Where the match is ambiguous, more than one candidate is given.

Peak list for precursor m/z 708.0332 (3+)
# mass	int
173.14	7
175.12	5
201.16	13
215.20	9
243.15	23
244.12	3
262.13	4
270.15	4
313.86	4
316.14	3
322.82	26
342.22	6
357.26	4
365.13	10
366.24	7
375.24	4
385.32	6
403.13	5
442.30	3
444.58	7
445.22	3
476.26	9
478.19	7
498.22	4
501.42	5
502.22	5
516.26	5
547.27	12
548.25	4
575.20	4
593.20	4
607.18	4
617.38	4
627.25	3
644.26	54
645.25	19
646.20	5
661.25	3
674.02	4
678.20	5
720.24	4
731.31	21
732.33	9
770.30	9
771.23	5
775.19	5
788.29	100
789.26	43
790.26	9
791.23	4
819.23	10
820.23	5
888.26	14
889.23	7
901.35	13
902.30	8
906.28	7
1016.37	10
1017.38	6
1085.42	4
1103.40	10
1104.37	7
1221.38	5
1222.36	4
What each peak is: {"788.29": "y8", "644.26": "y6", "789.26": "y8 M+1", "322.82": "y6 2+", "243.15": "b2", "731.31": "y7", "645.25": "y6 M+1", "888.26": "b8-H2O", "901.35": "y9", "547.27": "y5", "1103.40": "y11", "819.23": "b7", "1016.37": "y10", "215.20": "a2", "770.30": "y8-H2O", "476.26": "y4", "732.33": "y7 M+1", "902.30": "y9 M+1", "889.23": "b8-H2O M+1", "1104.37": "y11 M+1", "906.28": "b8", "342.22": "b3", "1017.38": "y10 M+1", "771.23": "y8-H2O M+1", "1221.38": "b11", "175.12": "y1", "820.23": "b7 M+1", "262.13": "y2", "548.25": "y5 M+1", "1222.36": "b11 M+1", "375.24": "y3", "627.25": "y6-NH3"}
Peptide call: IEVC(+57.02)GFLSLSDIGSPATLSR (0.99)
Modified residues: carbamidomethylation on C4 | Formula: C92H152N24O31S | Calculated monoisotopic mass: 2121.0776 Da | Matched intensity: 75% | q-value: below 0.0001 | Species: Drosophila melanogaster | Precursor neutral mass: 2121.078 Da | Order taken from the database: I1-E2, C4-L7

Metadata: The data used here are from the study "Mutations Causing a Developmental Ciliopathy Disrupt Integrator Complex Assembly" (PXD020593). Species listed for the study: Drosophila melanogaster and Homo sapiens. The proteins had been digested by trypsin. The instrument used was Orbitrap Fusion. Fragment tolerance: 0.5 m/z.